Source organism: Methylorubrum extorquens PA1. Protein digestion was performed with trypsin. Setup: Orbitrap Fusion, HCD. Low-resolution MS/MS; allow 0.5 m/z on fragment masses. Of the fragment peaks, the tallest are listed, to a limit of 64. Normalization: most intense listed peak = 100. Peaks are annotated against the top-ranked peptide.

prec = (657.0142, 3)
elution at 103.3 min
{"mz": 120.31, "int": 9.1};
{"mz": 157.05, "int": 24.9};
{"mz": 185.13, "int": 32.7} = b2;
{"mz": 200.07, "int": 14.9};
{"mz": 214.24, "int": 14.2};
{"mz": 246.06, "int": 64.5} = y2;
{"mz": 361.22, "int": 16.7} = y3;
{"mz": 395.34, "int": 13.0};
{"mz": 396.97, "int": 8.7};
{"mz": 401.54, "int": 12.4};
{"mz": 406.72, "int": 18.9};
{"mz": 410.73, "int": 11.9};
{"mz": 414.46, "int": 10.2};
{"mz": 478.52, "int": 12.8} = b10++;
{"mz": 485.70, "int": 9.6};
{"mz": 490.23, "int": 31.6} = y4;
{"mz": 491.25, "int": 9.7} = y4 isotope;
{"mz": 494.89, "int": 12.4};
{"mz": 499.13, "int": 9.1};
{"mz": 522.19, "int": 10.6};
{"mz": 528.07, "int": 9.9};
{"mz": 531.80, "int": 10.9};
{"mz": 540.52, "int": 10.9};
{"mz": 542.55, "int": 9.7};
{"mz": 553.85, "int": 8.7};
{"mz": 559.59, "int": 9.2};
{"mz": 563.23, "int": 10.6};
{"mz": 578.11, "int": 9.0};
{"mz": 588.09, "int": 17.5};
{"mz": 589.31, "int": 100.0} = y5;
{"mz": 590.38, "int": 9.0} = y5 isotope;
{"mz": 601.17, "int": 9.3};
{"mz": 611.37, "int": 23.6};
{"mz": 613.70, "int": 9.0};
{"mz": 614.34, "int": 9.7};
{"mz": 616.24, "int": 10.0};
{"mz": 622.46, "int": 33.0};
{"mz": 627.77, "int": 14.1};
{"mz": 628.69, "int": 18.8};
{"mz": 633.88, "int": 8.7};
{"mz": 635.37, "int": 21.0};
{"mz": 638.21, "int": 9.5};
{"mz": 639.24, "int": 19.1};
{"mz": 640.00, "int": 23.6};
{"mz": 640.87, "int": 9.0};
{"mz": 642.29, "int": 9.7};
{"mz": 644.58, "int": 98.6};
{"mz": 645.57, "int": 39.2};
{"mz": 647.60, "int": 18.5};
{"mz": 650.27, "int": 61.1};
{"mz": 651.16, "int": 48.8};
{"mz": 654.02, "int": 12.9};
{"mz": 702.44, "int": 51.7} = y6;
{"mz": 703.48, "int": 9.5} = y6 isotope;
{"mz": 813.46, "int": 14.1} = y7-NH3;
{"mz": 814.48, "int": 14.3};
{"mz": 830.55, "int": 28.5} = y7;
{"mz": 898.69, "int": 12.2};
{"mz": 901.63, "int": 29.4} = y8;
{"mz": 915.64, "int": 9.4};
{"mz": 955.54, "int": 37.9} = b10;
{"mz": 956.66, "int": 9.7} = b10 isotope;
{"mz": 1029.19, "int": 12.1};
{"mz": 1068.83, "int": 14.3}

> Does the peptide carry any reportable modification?
The answer is no.

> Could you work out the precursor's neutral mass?
Neutral mass: 1968.021 Da; formula: (m/z − 1.00728) × 3.

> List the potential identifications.
* ALLGEEVDAGLAQLVEDAR (99%)